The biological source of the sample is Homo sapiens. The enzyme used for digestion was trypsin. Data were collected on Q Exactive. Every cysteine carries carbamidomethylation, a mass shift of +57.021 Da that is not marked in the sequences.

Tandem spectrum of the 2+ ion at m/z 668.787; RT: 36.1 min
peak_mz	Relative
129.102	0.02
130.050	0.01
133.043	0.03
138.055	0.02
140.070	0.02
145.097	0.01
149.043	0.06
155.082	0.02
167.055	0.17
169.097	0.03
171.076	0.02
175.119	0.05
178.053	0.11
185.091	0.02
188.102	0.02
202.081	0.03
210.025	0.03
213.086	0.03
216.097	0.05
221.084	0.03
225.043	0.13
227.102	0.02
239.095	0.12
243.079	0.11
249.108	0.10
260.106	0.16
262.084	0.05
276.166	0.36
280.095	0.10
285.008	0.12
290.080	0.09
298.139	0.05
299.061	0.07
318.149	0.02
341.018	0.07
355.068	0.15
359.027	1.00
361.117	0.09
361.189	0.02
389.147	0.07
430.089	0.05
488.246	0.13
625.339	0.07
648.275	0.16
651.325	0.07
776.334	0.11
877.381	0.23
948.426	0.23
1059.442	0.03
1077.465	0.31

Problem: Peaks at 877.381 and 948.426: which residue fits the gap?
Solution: They sit 71.045 apart, and that matches alanine (A) (residue mass 71.037).

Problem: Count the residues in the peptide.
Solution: Number of residues: 11.

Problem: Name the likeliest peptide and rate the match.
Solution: VCEATQCPDTR (confidence 0.99)

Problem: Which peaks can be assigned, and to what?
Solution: y1 at 175.119 | y2 at 276.166 | y4 at 488.246 | y5 at 648.275 | y6 at 776.334 | y7 at 877.381 | y8 at 948.426 | y9 at 1077.465 | b2 at 260.106 | b3 at 389.147 | y9-18 at 1059.442 | CEA internal at 361.117 | C(cam) immonium at 133.043

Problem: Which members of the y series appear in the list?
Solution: y1, y2, y4, y5, y6, y7, y8 and y9.

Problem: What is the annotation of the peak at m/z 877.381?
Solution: Peak m/z 877.381 -> y7: the last 7 residues (TQCPDTR), charge 1+.

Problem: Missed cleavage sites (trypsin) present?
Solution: Missed cleavages: none.